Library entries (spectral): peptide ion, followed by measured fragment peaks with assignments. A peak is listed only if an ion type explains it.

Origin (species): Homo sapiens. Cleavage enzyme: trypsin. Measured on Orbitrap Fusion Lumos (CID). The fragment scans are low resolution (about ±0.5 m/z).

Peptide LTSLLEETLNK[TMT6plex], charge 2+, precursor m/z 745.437
376.25 35 y1
473.27 15 y2-NH3
490.30 100 y2
603.38 38 y3
657.48 10 b6
704.49 32 y4
736.58 58 precursor-H2O 2+
786.45 12 b7
833.49 29 y5
869.45 16 b8-H2O
887.48 16 b8
962.50 49 y6
982.53 40 b9-H2O
983.57 10 b9-H2O M+1
1000.49 33 b9
1075.56 14 y7
1114.60 14 b10
Assignment confidence: confident

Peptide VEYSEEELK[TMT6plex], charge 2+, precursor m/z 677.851
229.09 6 b2
376.27 100 y1
377.31 6 y1 M+1
392.09 5 b3
479.13 5 b4
489.35 61 y2
490.35 8 y2 M+1
554.83 10 y7-H2O 2+
563.74 51 y7 2+
590.20 7 b5-H2O
608.21 12 b5
618.35 39 y3
619.34 8 y3 M+1
628.52 4 y8 2+
668.97 24 precursor-H2O 2+
719.20 5 b6-H2O
737.25 14 b6
747.43 41 y4
748.40 8 y4 M+1
848.26 8 b7-H2O
866.29 30 b7
867.29 6 b7 M+1
876.47 15 y5
877.44 4 y5 M+1
951.44 4 a8
961.35 11 b8-H2O
963.46 26 y6
964.46 6 y6 M+1
979.41 51 b8
980.33 13 b8 M+1
1126.60 16 y7
1127.63 4 y7 M+1
Assignment confidence: confident

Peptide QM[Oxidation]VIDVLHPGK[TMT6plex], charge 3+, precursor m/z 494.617
259.06 7 b2-NH3
334.32 7 y4 2+
358.12 11 b3-NH3
376.29 22 y1
390.78 9 y5 2+
440.40 26 y6 2+
467.79 11 b8-H2O 2+
471.25 9 b4-NH3
476.85 9 b8 2+
488.72 100 precursor-H2O 3+
497.78 3 y7 2+
530.33 23 y3
531.27 4 y3 M+1
554.44 31 y8 2+
585.27 4 b5-H2O
603.95 21 y9 2+
Assignment confidence: confident

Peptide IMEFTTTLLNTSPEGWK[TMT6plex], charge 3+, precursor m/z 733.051
376.29 100 y1
377.31 14 y1 M+1
423.35 77 y5 2+
562.26 18 y2
574.45 67 y8 2+
619.32 23 y3
631.06 54 y9 2+
687.46 16 y10 2+
788.46 26 y12 2+
845.42 42 y5
902.60 15 b16-H2O 2+
937.35 15 b8
1050.51 16 b9
Assignment confidence: confident

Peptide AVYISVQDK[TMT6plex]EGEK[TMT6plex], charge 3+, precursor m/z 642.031
334.19 24 b3
376.27 69 y1
505.26 29 y2
562.36 53 y3
582.22 49 y6 2+
585.47 86 y11 3+
617.62 51 b9 2+
681.88 86 b10 2+
691.36 35 y4
696.07 32 y8 2+
710.55 34 b11 2+
739.57 100 y9 2+
774.99 72 b12 2+
796.05 25 y10 2+
877.52 27 y11 2+
Assignment confidence: confident

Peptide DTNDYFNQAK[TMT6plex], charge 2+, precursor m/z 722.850
376.24 100 y1
446.11 19 b4
447.20 77 y2
448.09 18 y2 M+1
575.34 48 y3
592.14 23 b5-NH3
614.71 28 y8 2+
689.40 71 y4
714.09 72 precursor-H2O 2+
756.15 41 b6
836.44 86 y5
837.49 31 y5 M+1
981.30 25 b8-NH3
998.29 42 b8
1052.41 28 b9-NH3
1069.34 30 b9
Assignment confidence: confident